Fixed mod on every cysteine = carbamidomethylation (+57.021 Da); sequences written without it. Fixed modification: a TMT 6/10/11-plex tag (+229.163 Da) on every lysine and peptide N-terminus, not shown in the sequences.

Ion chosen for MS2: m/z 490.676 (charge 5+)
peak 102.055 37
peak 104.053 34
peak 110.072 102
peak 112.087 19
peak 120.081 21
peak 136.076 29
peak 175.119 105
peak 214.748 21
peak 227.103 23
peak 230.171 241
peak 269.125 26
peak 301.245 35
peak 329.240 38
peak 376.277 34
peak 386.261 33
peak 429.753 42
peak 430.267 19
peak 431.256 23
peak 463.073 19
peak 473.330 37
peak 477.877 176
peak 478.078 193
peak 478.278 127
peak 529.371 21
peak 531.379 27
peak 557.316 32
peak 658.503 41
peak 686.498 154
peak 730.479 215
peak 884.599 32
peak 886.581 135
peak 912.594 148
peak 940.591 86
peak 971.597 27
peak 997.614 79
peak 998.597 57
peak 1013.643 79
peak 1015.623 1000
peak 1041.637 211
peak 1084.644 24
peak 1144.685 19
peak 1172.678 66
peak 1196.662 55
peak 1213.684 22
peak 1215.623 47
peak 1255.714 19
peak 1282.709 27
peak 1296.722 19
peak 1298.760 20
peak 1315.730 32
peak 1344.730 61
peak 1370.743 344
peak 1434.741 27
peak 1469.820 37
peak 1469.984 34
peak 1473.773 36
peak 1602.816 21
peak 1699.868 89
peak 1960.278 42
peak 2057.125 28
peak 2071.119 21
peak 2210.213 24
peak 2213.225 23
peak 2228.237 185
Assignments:
y1 +R	175.119
y4 +PKT	730.479
y5 +R	886.581
y6 +E	1015.623
b1 +V	329.240
b2 +K	686.498
b4 +PE	912.594
b5 +E	1041.637
b6 +M	1172.678
b8 +M(+15.99)D	1434.741
y6-H2O	997.614
y6-NH3	998.597
y7-NH3++	557.316
y8-CH4SO	1213.684
y9-CH4SO	1344.730
y10-CH4SO	1473.773
y11-CH4SO	1602.816
y12-CH4SO	1699.868
y13-CH4SO	2057.125
b7-CH4SO	1255.714
b8-CH4SO	1370.743
a1	301.245
a2	658.503
a4	884.599
a5	1013.643
a6	1144.685
prec-CH4SO^5	477.877
internal-PE	227.103
Imm-E	102.055
Imm-M	104.053
Imm-R-NH3	112.087
whole tag	230.171
prec-CH4SO^5 iso1	478.078
prec-CH4SO^5 iso2	478.278
Sequences that fit:
1. VKPEEMM(+15.99)DERPKTR (likely)
2. VKPEEM(+15.99)MDERPKTR (unlikely)
The site of the modification is ambiguous.
Taxon: Homo sapiens

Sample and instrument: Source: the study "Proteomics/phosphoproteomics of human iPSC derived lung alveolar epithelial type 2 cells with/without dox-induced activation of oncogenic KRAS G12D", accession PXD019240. Source species: Homo sapiens. Recorded for this sample: strain: iPSC line with NKX2-1 GFP and SFTPC tdTomato reporters; material: iPSC-derived alveolar epithelial type 2 cells; genotype: doxycycline-inducible KRAS G12D in AAVS1; extract: whole proteome; tmt mix: doxycycline vs vehicle. Digestion protease: trypsin. Analysis was carried out on Q Exactive HF-X. The peak lists were processed by MaxQuant, which moves fragments of known charge to their 1+ m/z.